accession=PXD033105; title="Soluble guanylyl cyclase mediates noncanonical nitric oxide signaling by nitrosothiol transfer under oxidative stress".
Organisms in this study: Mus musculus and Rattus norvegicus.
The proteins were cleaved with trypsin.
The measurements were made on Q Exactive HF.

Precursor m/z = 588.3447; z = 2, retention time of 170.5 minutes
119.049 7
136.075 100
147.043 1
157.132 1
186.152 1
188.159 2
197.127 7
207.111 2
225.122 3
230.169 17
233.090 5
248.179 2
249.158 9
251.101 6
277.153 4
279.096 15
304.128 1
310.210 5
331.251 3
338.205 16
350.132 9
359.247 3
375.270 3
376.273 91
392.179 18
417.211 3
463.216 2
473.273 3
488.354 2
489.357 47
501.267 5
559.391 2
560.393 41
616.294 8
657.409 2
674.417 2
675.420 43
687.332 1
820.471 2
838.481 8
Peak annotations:
m/z 230.17: cleaved tag
m/z 359.25: y1-NH3
m/z 376.27: y1
m/z 489.36: y2
m/z 560.39: y3
m/z 616.29: b4
m/z 687.33: b5
Plausible peptides:
1. [Acetyl]-M[Oxidation]NRRAIK[TMT6plex]	0.95
PTMs: acetylation on the N-terminus, oxidation on M1 and a TMT 6/10/11-plex tag on K7; Theoretical neutral mass: 1174.6808 Da; Precursor mass error: -5.0 ppm; Protein's organism: Mus musculus; Observed mass: 1174.675 Da